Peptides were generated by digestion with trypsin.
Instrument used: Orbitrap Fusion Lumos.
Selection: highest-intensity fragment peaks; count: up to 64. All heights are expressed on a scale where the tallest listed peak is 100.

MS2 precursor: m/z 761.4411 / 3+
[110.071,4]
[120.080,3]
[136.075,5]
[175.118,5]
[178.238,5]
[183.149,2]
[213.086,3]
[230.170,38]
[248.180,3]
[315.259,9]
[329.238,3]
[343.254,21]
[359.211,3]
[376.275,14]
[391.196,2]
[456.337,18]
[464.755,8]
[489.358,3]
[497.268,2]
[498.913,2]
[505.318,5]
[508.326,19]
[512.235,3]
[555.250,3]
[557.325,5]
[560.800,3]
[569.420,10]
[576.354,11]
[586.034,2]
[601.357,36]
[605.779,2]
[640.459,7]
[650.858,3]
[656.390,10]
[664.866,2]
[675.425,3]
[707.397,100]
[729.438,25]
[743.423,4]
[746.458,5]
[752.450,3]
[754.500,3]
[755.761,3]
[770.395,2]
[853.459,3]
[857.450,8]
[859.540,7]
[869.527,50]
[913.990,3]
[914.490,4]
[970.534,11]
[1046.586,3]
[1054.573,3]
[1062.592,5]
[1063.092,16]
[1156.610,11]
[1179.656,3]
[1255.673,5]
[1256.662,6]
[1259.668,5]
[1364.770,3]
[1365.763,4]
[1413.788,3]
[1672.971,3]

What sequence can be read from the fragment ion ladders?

The neutral mass of the precursor (m/z 761.4411, 3+) is 2281.301 Da.

y series, read from the C-terminus, beginning at water plus a proton (19.018):
y1 376.275: +357.257 = K(+229.16)
y2 505.318: +129.043 = E
y3 576.354: +71.036 = A
y4 675.425: +99.071 = V
y5 746.458: +71.033 = A
y6 859.540: +113.082 = L/I
y? 1413.788: +554.248 = an unassigned stretch
The gap from the last y ion to the whole peptide (MH+) is 868.52, which corresponds to an unassigned stretch

Beginning at a proton (1.007), read the b ions from the N-terminus:
b1 343.254: +342.247 = L/I with the terminal +229.16
b2 456.337: +113.083 = L/I
b3 569.420: +113.083 = L/I
b4 640.459: +71.039 = A
b5 754.500: +114.041 = N
b6 869.527: +115.027 = D

So far the sequence reads (tmt)-LLLAND[554.248 Da]LAVAEK(tmt), with masses in place of the unread parts. Each L may be isoleucine.

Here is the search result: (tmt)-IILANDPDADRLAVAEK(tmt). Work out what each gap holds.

554.248 Da is PDADR, whose residues add up to 554.245.
Total: 2281.305 Da calculated, 2281.301 Da from the precursor.

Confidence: 99%
Annotated peaks:
ion	m/z
y1	376.275
y2	505.318
y3	576.354
y4	675.425
y5	746.458
y6	859.540
y7^2	508.326
y9^2	601.357
y11	1413.788
y11^2	707.397
y14^2	857.450
y15^2	913.990
y16^2	970.534
b1	343.254
b2	456.337
b3	569.420
b4	640.459
b5	754.500
b6	869.527
y5-NH3	729.438
y8-NH3^2	557.325
a1	315.259
precursor-NH3^3	755.761
int. DP	213.086
int. PDADR	555.250
intact tag	230.170
y15^2 iso1	914.490